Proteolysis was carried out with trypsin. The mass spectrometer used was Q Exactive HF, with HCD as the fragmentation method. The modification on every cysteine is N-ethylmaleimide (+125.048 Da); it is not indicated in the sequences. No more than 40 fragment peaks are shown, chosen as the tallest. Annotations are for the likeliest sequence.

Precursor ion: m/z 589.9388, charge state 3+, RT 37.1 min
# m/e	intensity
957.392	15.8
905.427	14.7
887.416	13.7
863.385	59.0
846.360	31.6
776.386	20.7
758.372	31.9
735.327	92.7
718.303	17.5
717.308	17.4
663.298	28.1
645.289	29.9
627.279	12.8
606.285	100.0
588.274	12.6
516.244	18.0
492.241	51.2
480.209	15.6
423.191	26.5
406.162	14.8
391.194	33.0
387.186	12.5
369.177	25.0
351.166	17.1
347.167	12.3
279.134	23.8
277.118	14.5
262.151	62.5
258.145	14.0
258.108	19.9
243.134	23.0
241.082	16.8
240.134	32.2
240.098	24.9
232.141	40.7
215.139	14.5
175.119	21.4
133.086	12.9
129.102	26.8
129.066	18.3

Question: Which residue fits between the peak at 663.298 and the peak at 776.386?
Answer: The match is leucine or isoleucine (L/I): gap 113.088, residue mass 113.084.

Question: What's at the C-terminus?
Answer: R (arginine).

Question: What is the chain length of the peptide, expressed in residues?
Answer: Length: 14 residues.

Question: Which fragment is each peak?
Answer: 175.12 -> y1, 215.14 -> int. EL-CO, 240.10 -> int. EQ-H2O, 240.13 -> b2-H2O, 243.13 -> int. EL, 258.11 -> int. EQ, 258.15 -> b2, 262.15 -> y2, 277.12 -> int. EF, 369.18 -> b3-H2O, 387.19 -> b3, 391.19 -> y3, 406.16 -> int. EFE, 423.19 -> y7-H2O(2+), 492.24 -> y4, 516.24 -> b4-H2O, 588.27 -> y5-H2O, 606.29 -> y5, 645.29 -> b5-H2O, 663.30 -> b5, 718.30 -> y6-NH3, 735.33 -> y6, 758.37 -> b6-H2O, 776.39 -> b6, 846.36 -> y7-NH3, 863.39 -> y7, 887.42 -> b7-H2O, 905.43 -> b7

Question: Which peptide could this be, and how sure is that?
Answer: EKEFELEQENTESR
Match probability: 0.99

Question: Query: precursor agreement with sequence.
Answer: The m/z calculates to 589.9392, so the error is -0.7 ppm.